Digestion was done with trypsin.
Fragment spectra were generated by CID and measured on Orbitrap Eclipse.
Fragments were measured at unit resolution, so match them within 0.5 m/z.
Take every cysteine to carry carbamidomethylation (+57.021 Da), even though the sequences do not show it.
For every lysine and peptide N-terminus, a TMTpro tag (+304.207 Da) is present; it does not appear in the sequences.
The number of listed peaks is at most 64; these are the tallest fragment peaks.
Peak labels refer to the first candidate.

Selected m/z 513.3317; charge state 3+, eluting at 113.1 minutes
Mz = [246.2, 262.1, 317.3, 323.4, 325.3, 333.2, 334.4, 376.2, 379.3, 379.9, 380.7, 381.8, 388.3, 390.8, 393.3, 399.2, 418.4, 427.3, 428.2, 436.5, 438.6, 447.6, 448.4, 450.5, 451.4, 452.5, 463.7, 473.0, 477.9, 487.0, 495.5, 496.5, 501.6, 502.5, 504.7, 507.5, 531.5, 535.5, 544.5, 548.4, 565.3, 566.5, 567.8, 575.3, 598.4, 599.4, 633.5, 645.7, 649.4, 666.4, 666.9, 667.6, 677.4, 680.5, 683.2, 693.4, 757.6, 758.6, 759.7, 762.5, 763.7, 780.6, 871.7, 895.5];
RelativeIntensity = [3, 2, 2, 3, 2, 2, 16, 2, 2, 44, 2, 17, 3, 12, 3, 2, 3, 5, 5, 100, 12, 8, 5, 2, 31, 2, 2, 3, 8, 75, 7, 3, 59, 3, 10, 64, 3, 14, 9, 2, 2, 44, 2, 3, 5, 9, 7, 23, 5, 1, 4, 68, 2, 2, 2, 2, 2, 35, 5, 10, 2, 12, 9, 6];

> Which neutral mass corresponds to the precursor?
A neutral mass of 1536.973 Da follows from (m/z − 1.00728) × 3.

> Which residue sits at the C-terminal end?
The residue is lysine (K).

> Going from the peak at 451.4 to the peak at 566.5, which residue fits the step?
The step is 115.1; aspartate (D) has residue mass 115.0 and matches it.

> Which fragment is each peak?
b5^2+ at 436.5, b6^2+ at 487.0, y3 at 667.6, parent-H2O^3+ at 507.5, y2 at 566.5, b4^2+ at 379.9, b4 at 758.6, y1 at 451.4, y4-H2O^2+ at 381.8, y3^2+ at 334.4, b7-H2O^2+ at 535.5, y4 at 780.6, y4^2+ at 390.8, y5-H2O^2+ at 438.6, y6^2+ at 504.7, y4-H2O at 762.5, b5 at 871.7, b7^2+ at 544.5, b6-H2O^2+ at 477.9, y5^2+ at 447.6, b4 M+1 at 759.7, y3-H2O at 649.4, b2 at 531.5, b1 at 418.4, y1 M+1 at 452.5, y4-H2O M+1 at 763.7

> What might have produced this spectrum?
IINLLTDK 0.99

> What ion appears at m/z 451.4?
m/z 451.4 is identified as y1, representing the last residue (K), charge 1+.